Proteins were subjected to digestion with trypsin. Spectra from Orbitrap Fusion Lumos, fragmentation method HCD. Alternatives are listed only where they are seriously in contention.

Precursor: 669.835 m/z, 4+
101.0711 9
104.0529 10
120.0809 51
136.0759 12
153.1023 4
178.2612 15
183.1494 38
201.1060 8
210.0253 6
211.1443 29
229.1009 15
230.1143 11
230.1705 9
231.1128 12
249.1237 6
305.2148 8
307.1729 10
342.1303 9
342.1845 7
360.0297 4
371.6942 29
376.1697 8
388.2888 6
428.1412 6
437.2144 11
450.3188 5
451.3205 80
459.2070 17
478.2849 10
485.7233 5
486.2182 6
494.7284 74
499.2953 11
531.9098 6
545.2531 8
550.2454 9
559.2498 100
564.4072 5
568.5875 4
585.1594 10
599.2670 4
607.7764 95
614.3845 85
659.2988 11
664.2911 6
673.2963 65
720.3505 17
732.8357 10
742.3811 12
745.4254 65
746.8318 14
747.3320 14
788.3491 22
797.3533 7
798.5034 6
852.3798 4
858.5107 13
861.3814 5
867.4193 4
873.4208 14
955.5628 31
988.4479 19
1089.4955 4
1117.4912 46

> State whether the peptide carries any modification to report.
Yes. Present: a TMTpro tag on the N-terminus and a TMTpro tag on K17.

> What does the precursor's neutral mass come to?
The value is 2675.311 Da, the product of (m/z − 1.00728) and 4.

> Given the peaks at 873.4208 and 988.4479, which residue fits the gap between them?
Gap 115.0271: aspartate (D), residue mass 115.0269.

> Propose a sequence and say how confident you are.
* [TMTpro]-GHNEMDEPMFTQPLMYK[TMTpro] (0.99)

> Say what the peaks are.
  101.0711 Imm-Q
  104.0529 Imm-M
  120.0809 Imm-F
  136.0759 Imm-Y
  183.1494 PL-CO internal
  201.1060 PM-CO internal
  211.1443 PL internal
  229.1009 PM internal
  230.1143 TQ internal
  231.1128 FT-H2O internal
  249.1237 FT internal
  305.2148 tag ion
  307.1729 b3(2+)
  342.1303 DEP internal
  342.1845 PLM internal
  371.6942 b4(2+)
  376.1697 PMF internal
  437.2144 b5(2+)
  451.3205 y1
  478.2849 y5(2+)
  485.7233 b6-H2O(2+)
  486.2182 b6-NH3(2+)
  494.7284 b6(2+)
  499.2953 b2
  550.2454 b7-H2O(2+)
  559.2498 b7(2+)
  599.2670 b8-NH3(2+)
  607.7764 b8(2+)
  614.3845 y2
  664.2911 b9-H2O(2+)
  673.2963 b9(2+)
  742.3811 b4
  745.4254 y3
  746.8318 b10(2+)
  747.3320 b10(2+) 13C
  788.3491 b11-H2O(2+)
  797.3533 b11(2+)
  852.3798 b12-H2O(2+)
  858.5107 y4
  861.3814 b12(2+)
  873.4208 b5
  955.5628 y5
  988.4479 b6
  1089.4955 a7
  1117.4912 b7

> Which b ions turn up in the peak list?
b2, b3, b4, b5, b6, b7, b8, b9, b10, b11 and b12.